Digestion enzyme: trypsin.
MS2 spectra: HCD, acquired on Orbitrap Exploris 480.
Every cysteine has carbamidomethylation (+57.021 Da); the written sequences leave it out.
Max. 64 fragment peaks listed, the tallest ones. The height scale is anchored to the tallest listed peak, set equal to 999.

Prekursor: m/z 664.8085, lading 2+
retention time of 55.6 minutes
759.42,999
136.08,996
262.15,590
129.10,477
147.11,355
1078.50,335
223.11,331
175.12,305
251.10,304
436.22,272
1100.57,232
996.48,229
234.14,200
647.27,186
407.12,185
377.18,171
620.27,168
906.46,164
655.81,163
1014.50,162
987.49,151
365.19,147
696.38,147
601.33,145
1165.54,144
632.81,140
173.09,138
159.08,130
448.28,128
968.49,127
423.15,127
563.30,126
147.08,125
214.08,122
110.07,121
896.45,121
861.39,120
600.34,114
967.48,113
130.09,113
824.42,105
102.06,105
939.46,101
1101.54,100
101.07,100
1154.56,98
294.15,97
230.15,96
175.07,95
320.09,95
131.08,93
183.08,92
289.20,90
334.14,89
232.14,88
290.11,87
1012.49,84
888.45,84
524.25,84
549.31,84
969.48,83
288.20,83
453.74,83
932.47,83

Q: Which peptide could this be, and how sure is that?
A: YSGDM(+15.99)PVDTLSK 99%

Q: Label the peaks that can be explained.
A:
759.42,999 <y7+>
136.08,996 <immonium Y>
262.15,590 <?>
129.10,477 <y1-H2O+>
147.11,355 <y1+>
1078.50,335 <y10+>
223.11,331 <a2+>
175.12,305 <?>
251.10,304 <b2+>
436.22,272 <?>
1100.57,232 <?>
996.48,229 <?>
234.14,200 <y2+>
647.27,186 <?>
407.12,185 <internal-SGDM(+15.99)>
377.18,171 <?>
620.27,168 <?>
906.46,164 <y8+>
655.81,163 <?>
1014.50,162 <y10-CH4SO+>
987.49,151 <?>
365.19,147 <?>
696.38,147 <?>
601.33,145 <?>
1165.54,144 <y11+>
632.81,140 <?>
173.09,138 <?>
159.08,130 <?>
448.28,128 <y4+>
968.49,127 <?>
423.15,127 <b4+>
563.30,126 <y5+>
147.08,125 <?>
214.08,122 <?>
110.07,121 <?>
896.45,121 <?>
861.39,120 <?>
600.34,114 <?>
967.48,113 <?>
130.09,113 <y1-NH3+>
824.42,105 <?>
102.06,105 <?>
939.46,101 <?>
1101.54,100 <y11-CH4SO+>
101.07,100 <?>
1154.56,98 <?>
294.15,97 <?>
230.15,96 <?>
175.07,95 <?>
320.09,95 <internal-GDM(+15.99)>
131.08,93 <?>
183.08,92 <?>
289.20,90 <?>
334.14,89 <?>
232.14,88 <?>
290.11,87 <b3-H2O+>
1012.49,84 <?>
888.45,84 <y8-H2O+>
524.25,84 <?>
549.31,84 <?>
969.48,83 <?>
288.20,83 <?>
453.74,83 <y8++>
932.47,83 <?>